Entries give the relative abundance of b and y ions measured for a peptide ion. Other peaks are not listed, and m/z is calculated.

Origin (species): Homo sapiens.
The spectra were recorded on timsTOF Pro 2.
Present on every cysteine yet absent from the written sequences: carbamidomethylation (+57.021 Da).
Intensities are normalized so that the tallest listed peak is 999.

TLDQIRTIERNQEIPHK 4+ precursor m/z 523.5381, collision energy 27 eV
m/z:215.139 | intensity:254 | annotation:b2
m/z:381.224 | intensity:551 | annotation:y3
m/z:632.344 | intensity:751 | annotation:y10^2
m/z:734.897 | intensity:999 | annotation:b12^2
m/z:799.418 | intensity:200 | annotation:b13^2
m/z:828.457 | intensity:593 | annotation:b7
m/z:855.960 | intensity:315 | annotation:b14^2
m/z:904.487 | intensity:672 | annotation:b15^2

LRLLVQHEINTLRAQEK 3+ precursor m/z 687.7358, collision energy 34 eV
m/z:430.777 | intensity:584 | annotation:b7^2
m/z:495.298 | intensity:733 | annotation:b8^2
m/z:551.840 | intensity:896 | annotation:b9^2
m/z:631.352 | intensity:940 | annotation:y5
m/z:723.488 | intensity:518 | annotation:b6
m/z:744.436 | intensity:999 | annotation:y6
m/z:860.547 | intensity:474 | annotation:b7
m/z:959.527 | intensity:414 | annotation:y8
m/z:989.589 | intensity:681 | annotation:b8
m/z:1201.654 | intensity:459 | annotation:y10

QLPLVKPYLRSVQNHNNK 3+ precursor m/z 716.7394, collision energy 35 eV
m/z:242.150 | intensity:634 | annotation:b2
m/z:339.203 | intensity:273 | annotation:b3
m/z:375.199 | intensity:526 | annotation:y3
m/z:452.287 | intensity:117 | annotation:b4
m/z:512.258 | intensity:351 | annotation:y4
m/z:551.355 | intensity:692 | annotation:b5
m/z:679.450 | intensity:502 | annotation:b6
m/z:686.858 | intensity:322 | annotation:y11^2
m/z:735.384 | intensity:702 | annotation:y12^2
m/z:754.359 | intensity:195 | annotation:y6
m/z:799.432 | intensity:463 | annotation:y13^2
m/z:848.966 | intensity:492 | annotation:y14^2
m/z:853.427 | intensity:317 | annotation:y7
m/z:905.508 | intensity:58 | annotation:y15^2
m/z:954.034 | intensity:999 | annotation:y16^2
m/z:1295.783 | intensity:54 | annotation:b11
m/z:1469.761 | intensity:312 | annotation:y12

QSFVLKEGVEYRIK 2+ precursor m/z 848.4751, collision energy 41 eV
m/z:363.166 | intensity:999 | annotation:b3
m/z:575.319 | intensity:507 | annotation:b5
m/z:579.361 | intensity:613 | annotation:y4
m/z:708.404 | intensity:416 | annotation:y5
m/z:832.456 | intensity:818 | annotation:b7
m/z:864.494 | intensity:363 | annotation:y7
m/z:993.536 | intensity:212 | annotation:y8
m/z:1117.589 | intensity:394 | annotation:b10
m/z:1121.631 | intensity:787 | annotation:y9
m/z:1234.715 | intensity:212 | annotation:y10
m/z:1333.784 | intensity:469 | annotation:y11

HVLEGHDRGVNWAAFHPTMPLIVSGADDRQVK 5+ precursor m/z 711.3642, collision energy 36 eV
m/z:323.188 | intensity:760 | annotation:y5^2
m/z:350.219 | intensity:739 | annotation:b3
m/z:380.701 | intensity:510 | annotation:y6^2
m/z:444.730 | intensity:154 | annotation:y8^2
m/z:488.246 | intensity:755 | annotation:y9^2
m/z:530.341 | intensity:356 | annotation:y4
m/z:537.781 | intensity:760 | annotation:y10^2
m/z:594.323 | intensity:718 | annotation:y11^2
m/z:607.805 | intensity:563 | annotation:b11^2
m/z:645.368 | intensity:425 | annotation:y5
m/z:650.865 | intensity:574 | annotation:y12^2
m/z:699.391 | intensity:569 | annotation:y13^2
m/z:700.845 | intensity:324 | annotation:b12^2
m/z:760.395 | intensity:436 | annotation:y6
m/z:764.911 | intensity:584 | annotation:y14^2
m/z:771.882 | intensity:696 | annotation:b14^2
m/z:788.369 | intensity:542 | annotation:b7
m/z:815.435 | intensity:547 | annotation:y15^2
m/z:831.432 | intensity:999 | annotation:y7
m/z:845.416 | intensity:903 | annotation:b15^2
m/z:863.961 | intensity:457 | annotation:y16^2
m/z:888.453 | intensity:457 | annotation:y8
m/z:913.945 | intensity:383 | annotation:b16^2
m/z:932.491 | intensity:691 | annotation:y17^2
m/z:944.470 | intensity:138 | annotation:b8
m/z:962.472 | intensity:478 | annotation:b17^2
m/z:975.485 | intensity:893 | annotation:y9
m/z:1074.554 | intensity:255 | annotation:y10
m/z:1170.102 | intensity:367 | annotation:y21^2
m/z:1183.584 | intensity:414 | annotation:b21^2
m/z:1187.638 | intensity:303 | annotation:y11
m/z:1214.603 | intensity:430 | annotation:b11
m/z:1240.126 | intensity:441 | annotation:b22^2
m/z:1300.722 | intensity:191 | annotation:y12
m/z:1471.719 | intensity:255 | annotation:b13
m/z:1542.756 | intensity:361 | annotation:b14

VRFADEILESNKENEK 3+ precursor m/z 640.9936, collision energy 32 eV
m/z:359.680 | intensity:824 | annotation:b6^2
m/z:390.198 | intensity:999 | annotation:y3
m/z:472.764 | intensity:777 | annotation:b8^2
m/z:489.230 | intensity:190 | annotation:y8^2
m/z:519.241 | intensity:579 | annotation:y4
m/z:537.285 | intensity:943 | annotation:b9^2
m/z:545.772 | intensity:999 | annotation:y9^2
m/z:589.309 | intensity:547 | annotation:b5
m/z:718.352 | intensity:983 | annotation:b6
m/z:761.379 | intensity:626 | annotation:y6
m/z:823.413 | intensity:888 | annotation:b14^2
m/z:831.436 | intensity:817 | annotation:b7
m/z:848.411 | intensity:396 | annotation:y7
m/z:911.453 | intensity:531 | annotation:y15^2
m/z:944.520 | intensity:595 | annotation:b8
m/z:977.453 | intensity:706 | annotation:y8
m/z:1073.563 | intensity:222 | annotation:b9
m/z:1090.537 | intensity:872 | annotation:y9

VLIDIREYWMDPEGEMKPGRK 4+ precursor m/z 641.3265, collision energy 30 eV
m/z:213.160 | intensity:127 | annotation:b2
m/z:326.244 | intensity:55 | annotation:b3
m/z:358.715 | intensity:76 | annotation:y6^2
m/z:360.235 | intensity:31 | annotation:y3
m/z:420.253 | intensity:58 | annotation:b7^2
m/z:423.237 | intensity:106 | annotation:y7^2
m/z:441.271 | intensity:58 | annotation:b4
m/z:451.747 | intensity:135 | annotation:y8^2
m/z:457.288 | intensity:74 | annotation:y4
m/z:501.785 | intensity:18 | annotation:b8^2
m/z:516.269 | intensity:76 | annotation:y9^2
m/z:564.795 | intensity:999 | annotation:y10^2
m/z:585.383 | intensity:122 | annotation:y5
m/z:594.824 | intensity:68 | annotation:b9^2
m/z:622.309 | intensity:232 | annotation:y11^2
m/z:687.829 | intensity:228 | annotation:y12^2
m/z:710.456 | intensity:100 | annotation:b6
m/z:716.424 | intensity:137 | annotation:y6
m/z:717.858 | intensity:58 | annotation:b11^2
m/z:780.869 | intensity:110 | annotation:y13^2
m/z:839.499 | intensity:58 | annotation:b7
m/z:845.466 | intensity:78 | annotation:y7
m/z:902.488 | intensity:69 | annotation:y8
m/z:923.938 | intensity:79 | annotation:b15^2
m/z:926.921 | intensity:77 | annotation:y15^2
m/z:1002.562 | intensity:95 | annotation:b8
m/z:1004.972 | intensity:46 | annotation:y16^2
m/z:1031.530 | intensity:36 | annotation:y9
m/z:1102.032 | intensity:51 | annotation:b18^2
m/z:1128.583 | intensity:102 | annotation:y10
m/z:1188.641 | intensity:56 | annotation:b9
m/z:1243.610 | intensity:50 | annotation:y11
m/z:1319.682 | intensity:54 | annotation:b10
m/z:1374.650 | intensity:14 | annotation:y12

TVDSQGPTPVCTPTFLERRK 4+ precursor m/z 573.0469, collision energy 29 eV
m/z:523.809 | intensity:853 | annotation:y8^2
m/z:574.333 | intensity:999 | annotation:y9^2
m/z:588.262 | intensity:312 | annotation:b6
m/z:654.348 | intensity:590 | annotation:y10^2
m/z:752.409 | intensity:784 | annotation:y12^2
m/z:786.363 | intensity:354 | annotation:b8
m/z:851.459 | intensity:687 | annotation:y14^2
m/z:879.970 | intensity:160 | annotation:y15^2
m/z:1094.563 | intensity:229 | annotation:y19^2
m/z:1503.810 | intensity:236 | annotation:y12

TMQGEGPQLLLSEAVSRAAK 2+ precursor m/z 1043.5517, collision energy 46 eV
m/z:532.320 | intensity:841 | annotation:y5
m/z:547.218 | intensity:514 | annotation:b5
m/z:604.240 | intensity:999 | annotation:b6
m/z:918.500 | intensity:821 | annotation:y9
m/z:1031.584 | intensity:623 | annotation:y10
m/z:1144.668 | intensity:692 | annotation:y11

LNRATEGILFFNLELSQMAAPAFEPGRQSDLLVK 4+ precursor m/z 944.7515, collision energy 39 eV
m/z:428.238 | intensity:775 | annotation:b8^2
m/z:556.320 | intensity:999 | annotation:b5
m/z:558.314 | intensity:922 | annotation:b10^2
m/z:621.346 | intensity:709 | annotation:y11^2
m/z:631.848 | intensity:662 | annotation:b11^2
m/z:685.363 | intensity:715 | annotation:b6
m/z:688.870 | intensity:798 | annotation:b12^2
m/z:742.384 | intensity:538 | annotation:b7
m/z:745.412 | intensity:467 | annotation:b13^2
m/z:778.925 | intensity:804 | annotation:y14^2
m/z:802.467 | intensity:497 | annotation:y7
m/z:809.933 | intensity:396 | annotation:b14^2
m/z:814.444 | intensity:230 | annotation:y15^2
m/z:849.962 | intensity:816 | annotation:y16^2
m/z:855.468 | intensity:372 | annotation:b8
m/z:866.475 | intensity:780 | annotation:b15^2
m/z:909.991 | intensity:520 | annotation:b16^2
m/z:915.483 | intensity:473 | annotation:y17^2
m/z:968.552 | intensity:508 | annotation:b9
m/z:974.020 | intensity:940 | annotation:b17^2
m/z:979.512 | intensity:544 | annotation:y18^2
m/z:1023.028 | intensity:768 | annotation:y19^2
m/z:1039.541 | intensity:721 | annotation:b18^2
m/z:1075.059 | intensity:414 | annotation:b19^2
m/z:1079.570 | intensity:656 | annotation:y20^2
m/z:1110.578 | intensity:414 | annotation:b20^2
m/z:1112.642 | intensity:420 | annotation:y10
m/z:1115.621 | intensity:881 | annotation:b10
m/z:1144.091 | intensity:497 | annotation:y21^2
m/z:1257.655 | intensity:414 | annotation:y23^2
m/z:1262.689 | intensity:550 | annotation:b11
m/z:1268.157 | intensity:195 | annotation:b23^2
m/z:1331.189 | intensity:561 | annotation:y24^2
m/z:1489.816 | intensity:319 | annotation:b13
m/z:1618.859 | intensity:165 | annotation:b14

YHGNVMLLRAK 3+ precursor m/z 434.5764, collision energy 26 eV
m/z:300.713 | intensity:725 | annotation:y5^2
m/z:301.130 | intensity:394 | annotation:b2
m/z:358.151 | intensity:380 | annotation:b3
m/z:366.233 | intensity:557 | annotation:y6^2
m/z:374.251 | intensity:711 | annotation:y3
m/z:408.197 | intensity:605 | annotation:b7^2
m/z:472.194 | intensity:677 | annotation:b4
m/z:487.335 | intensity:586 | annotation:y4
m/z:501.300 | intensity:783 | annotation:y9^2
m/z:569.829 | intensity:562 | annotation:y10^2
m/z:571.262 | intensity:615 | annotation:b5
m/z:578.308 | intensity:418 | annotation:b10^2
m/z:600.419 | intensity:965 | annotation:y5
m/z:702.303 | intensity:668 | annotation:b6
m/z:731.460 | intensity:999 | annotation:y6
m/z:830.528 | intensity:250 | annotation:y7
m/z:944.571 | intensity:283 | annotation:y8
m/z:1001.592 | intensity:298 | annotation:y9

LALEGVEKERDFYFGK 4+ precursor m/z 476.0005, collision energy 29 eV
m/z:351.203 | intensity:434 | annotation:y3
m/z:484.277 | intensity:357 | annotation:b5
m/z:514.266 | intensity:560 | annotation:y4
m/z:531.256 | intensity:603 | annotation:y8^2
m/z:595.304 | intensity:999 | annotation:y9^2
m/z:659.825 | intensity:545 | annotation:y10^2
m/z:661.334 | intensity:72 | annotation:y5
m/z:709.359 | intensity:801 | annotation:y11^2
m/z:737.870 | intensity:748 | annotation:y12^2
m/z:776.361 | intensity:376 | annotation:y6
m/z:802.391 | intensity:704 | annotation:y13^2
m/z:932.462 | intensity:405 | annotation:y7
m/z:1061.505 | intensity:473 | annotation:y8
m/z:1189.600 | intensity:236 | annotation:y9
m/z:1318.643 | intensity:294 | annotation:y10

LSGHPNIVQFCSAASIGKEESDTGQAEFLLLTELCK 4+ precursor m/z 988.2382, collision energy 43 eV
m/z:360.195 | intensity:929 | annotation:b7^2
m/z:420.228 | intensity:583 | annotation:y3
m/z:473.759 | intensity:935 | annotation:b9^2
m/z:549.270 | intensity:525 | annotation:y4
m/z:650.318 | intensity:973 | annotation:y5
m/z:668.863 | intensity:788 | annotation:y11^2
m/z:761.403 | intensity:199 | annotation:y13^2
m/z:763.402 | intensity:468 | annotation:y6
m/z:841.920 | intensity:999 | annotation:b16^2
m/z:876.486 | intensity:468 | annotation:y7
m/z:912.956 | intensity:679 | annotation:y16^2
m/z:989.570 | intensity:672 | annotation:y8
m/z:1063.520 | intensity:756 | annotation:b20^2
m/z:1093.579 | intensity:423 | annotation:b10
m/z:1107.036 | intensity:723 | annotation:b21^2
m/z:1164.550 | intensity:551 | annotation:b22^2
m/z:1234.615 | intensity:448 | annotation:y22^2
m/z:1243.584 | intensity:596 | annotation:b24^2
m/z:1265.681 | intensity:711 | annotation:y10